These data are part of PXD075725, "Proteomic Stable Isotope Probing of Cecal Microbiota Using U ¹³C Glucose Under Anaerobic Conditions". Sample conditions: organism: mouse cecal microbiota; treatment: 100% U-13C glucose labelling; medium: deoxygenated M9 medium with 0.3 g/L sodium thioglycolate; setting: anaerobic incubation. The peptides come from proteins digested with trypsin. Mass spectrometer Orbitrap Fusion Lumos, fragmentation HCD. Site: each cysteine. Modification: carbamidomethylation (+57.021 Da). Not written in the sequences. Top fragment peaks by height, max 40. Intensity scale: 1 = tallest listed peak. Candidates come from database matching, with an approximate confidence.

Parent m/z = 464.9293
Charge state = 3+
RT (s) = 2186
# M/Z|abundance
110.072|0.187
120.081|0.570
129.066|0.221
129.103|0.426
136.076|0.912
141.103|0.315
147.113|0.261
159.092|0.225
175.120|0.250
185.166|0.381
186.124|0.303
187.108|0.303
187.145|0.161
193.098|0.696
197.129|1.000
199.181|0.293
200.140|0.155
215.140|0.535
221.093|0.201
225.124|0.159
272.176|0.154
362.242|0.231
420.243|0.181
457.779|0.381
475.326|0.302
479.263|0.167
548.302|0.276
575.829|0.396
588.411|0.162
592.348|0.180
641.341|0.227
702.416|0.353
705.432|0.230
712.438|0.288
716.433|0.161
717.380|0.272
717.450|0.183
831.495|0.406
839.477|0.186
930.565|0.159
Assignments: imm Y (136.076), a2 (215.140), y1-H2O (129.103), y7 (831.495), y10^2+ (575.829), y4 (475.326), y1 (147.113), y3 (362.242), y6 (717.450), y5 (588.411), b2-H2O (225.124), y8 (930.565)
Proposed peptide: EIGYVNEIISKK (0.50) / EIGYVNEILSKK (0.50)
Mass alone cannot separate the I and L versions.
Neutral mass: 1391.766 Da